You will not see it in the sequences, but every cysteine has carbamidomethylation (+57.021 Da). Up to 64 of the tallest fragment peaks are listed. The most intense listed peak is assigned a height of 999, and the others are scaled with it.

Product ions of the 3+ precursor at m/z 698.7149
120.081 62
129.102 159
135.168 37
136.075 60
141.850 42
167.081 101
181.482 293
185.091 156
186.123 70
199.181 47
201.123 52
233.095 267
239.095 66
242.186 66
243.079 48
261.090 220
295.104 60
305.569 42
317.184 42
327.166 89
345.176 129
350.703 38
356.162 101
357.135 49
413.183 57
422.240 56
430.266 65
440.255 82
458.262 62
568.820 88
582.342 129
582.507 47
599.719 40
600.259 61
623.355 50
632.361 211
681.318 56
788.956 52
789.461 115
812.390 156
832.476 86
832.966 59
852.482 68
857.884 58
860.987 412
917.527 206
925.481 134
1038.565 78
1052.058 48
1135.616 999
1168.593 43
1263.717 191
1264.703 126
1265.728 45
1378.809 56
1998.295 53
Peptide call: EMLGSSLIKPLLDDFLFR (99%)
Mods: none | Formula: C97H156N22O27S | Matched intensity: 61% | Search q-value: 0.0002 | Source protein: Ubiquitin carboxyl-terminal hydrolase 24 (USP24, Q9UPU5) | Location: 1585-1602 | Protein's organism: Homo sapiens | Precursor neutral mass: 2093.123 Da | Residues the ladder does not order: E1-M2, S6-I8, F15-R18
What each peak is: 120.081 -> imm. F; 201.123 -> int SL; 233.095 -> a_2; 242.186 -> int IK; 243.079 -> b_2-H2O; 261.090 -> b_2; 345.176 -> int LGSS; 356.162 -> b_3-H2O; 413.183 -> b_4-H2O; 582.342 -> y_4; 623.355 -> y_10-H2O++; 632.361 -> y_10++; 788.956 -> y_13++; 812.390 -> y_6; 832.476 -> y_14++; 852.482 -> y_15-NH3++; 860.987 -> y_15++; 917.527 -> y_16++; 925.481 -> y_7; 1038.565 -> y_8; 1135.616 -> y_9; 1263.717 -> y_10; 1265.728 -> b_12-NH3

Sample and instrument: Sample origin: Homo sapiens. Experimental condition: strain: HEK293T; material: cells; genotype: overexpression of FLAG-tagged LARS; extract: anti-FLAG affinity purification, in-gel digest of LARS band. Proteins were subjected to digestion with trypsin. Instrument | Orbitrap Eclipse.